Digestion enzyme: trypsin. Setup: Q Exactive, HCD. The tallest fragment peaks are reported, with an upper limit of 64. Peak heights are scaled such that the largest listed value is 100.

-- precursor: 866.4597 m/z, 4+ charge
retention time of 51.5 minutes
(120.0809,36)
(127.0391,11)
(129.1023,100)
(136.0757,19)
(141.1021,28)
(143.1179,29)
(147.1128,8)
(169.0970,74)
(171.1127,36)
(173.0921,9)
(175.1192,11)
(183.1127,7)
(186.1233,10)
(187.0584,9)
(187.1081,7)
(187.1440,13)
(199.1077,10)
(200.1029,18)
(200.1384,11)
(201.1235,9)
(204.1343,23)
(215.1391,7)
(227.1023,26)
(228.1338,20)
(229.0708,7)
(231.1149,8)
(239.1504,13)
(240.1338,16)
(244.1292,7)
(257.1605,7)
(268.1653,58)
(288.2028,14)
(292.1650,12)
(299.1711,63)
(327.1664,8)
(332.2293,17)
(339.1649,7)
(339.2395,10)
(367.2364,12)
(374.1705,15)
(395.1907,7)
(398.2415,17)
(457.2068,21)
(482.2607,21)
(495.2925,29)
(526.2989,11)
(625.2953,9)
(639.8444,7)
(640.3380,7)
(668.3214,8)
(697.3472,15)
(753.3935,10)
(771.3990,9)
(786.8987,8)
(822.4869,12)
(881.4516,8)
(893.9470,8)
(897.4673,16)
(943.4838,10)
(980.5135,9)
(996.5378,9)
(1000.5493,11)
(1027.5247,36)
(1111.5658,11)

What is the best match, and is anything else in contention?
VAQVQKPAPEFTLPAVVDGEFKDVSLSDYKGK (prob. 0.99)

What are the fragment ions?
| m/z | ion |
|---|---|
| 120.08 | imm F |
| 129.10 | y1-H2O |
| 136.08 | imm Y |
| 143.12 | a2 |
| 147.11 | y1 |
| 171.11 | b2 |
| 186.12 | y2-H2O |
| 187.11 | y2-NH3 |
| 204.13 | y2 |
| 268.17 | int(PAV) |
| 299.17 | b3 |
| 332.23 | y3 |
| 367.24 | int(PAVV) |
| 374.17 | int(PEF) |
| 395.19 | int(PAPE) |
| 398.24 | b4 |
| 482.26 | int(PAVVD) |
| 495.29 | y4 |
| 526.30 | b5 |
| 639.84 | b12-H2O 2+ |
| 640.34 | b12-NH3 2+ |
| 697.35 | y6 |
| 786.90 | y14 2+ |
| 822.49 | b8 |
| 893.95 | y16 2+ |
| 897.47 | y8 |
| 943.48 | y17 2+ |
| 996.54 | y9 |
| 1027.52 | y19 2+ |
| 1111.57 | y10 |

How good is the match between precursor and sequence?
The theoretical m/z is 866.4593, which gives an error of +0.4 ppm.

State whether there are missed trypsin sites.
Yes: after K22 and K30 (2 in all).